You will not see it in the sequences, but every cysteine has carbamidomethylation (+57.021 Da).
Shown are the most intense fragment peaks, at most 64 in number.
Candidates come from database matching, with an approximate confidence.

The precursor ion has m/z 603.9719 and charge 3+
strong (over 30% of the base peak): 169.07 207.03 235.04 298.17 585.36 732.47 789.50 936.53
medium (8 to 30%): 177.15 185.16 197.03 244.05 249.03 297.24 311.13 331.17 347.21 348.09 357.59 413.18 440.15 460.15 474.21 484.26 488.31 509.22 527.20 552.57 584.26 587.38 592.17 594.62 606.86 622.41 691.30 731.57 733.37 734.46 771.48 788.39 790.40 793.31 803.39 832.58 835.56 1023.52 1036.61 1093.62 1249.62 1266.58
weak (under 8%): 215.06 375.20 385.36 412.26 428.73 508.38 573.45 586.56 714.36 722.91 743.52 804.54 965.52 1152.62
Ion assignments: 185.16 y1 +R(+10.01); 298.17 y2 +L; 413.18 y3 +D; 484.26 y4 +A; 585.36 y5 +T; 732.47 y6 +F; 789.50 y7 +G; 936.53 y8 +F; 1023.52 y9 +S; 1152.62 y10 +E; 1266.58 y11 +N; 788.39 y14^2+ +LPV; 235.04 b2 +AY; 714.36 y6-H2O; 771.48 y7-H2O; 1249.62 y11-NH3; 722.91 y13-H2O^2+; 428.73 b8-H2O^2+; 207.03 a2; 790.40 y7 isotope
Peptide matches:
1) AYLPVNESFGFTADLR(+10.01), probability 99%
PTMs: a heavy SILAC label on R16
Formula: C77[13C]6H122N16[15N]4O25
Precursor mass error: -1.9 ppm
Bond coverage: 12 of 15
From protein: Elongation factor 2 (EEF2, P13639)
Residues: 786-801
Species: Homo sapiens
Observed mass: 1808.894 Da

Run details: Sample from Homo sapiens. The proteins underwent trypsin digestion. Acquisition details: instrument Orbitrap Ascend, fragmentation HCD. Fragment masses are of low resolution, good to about 0.5 m/z.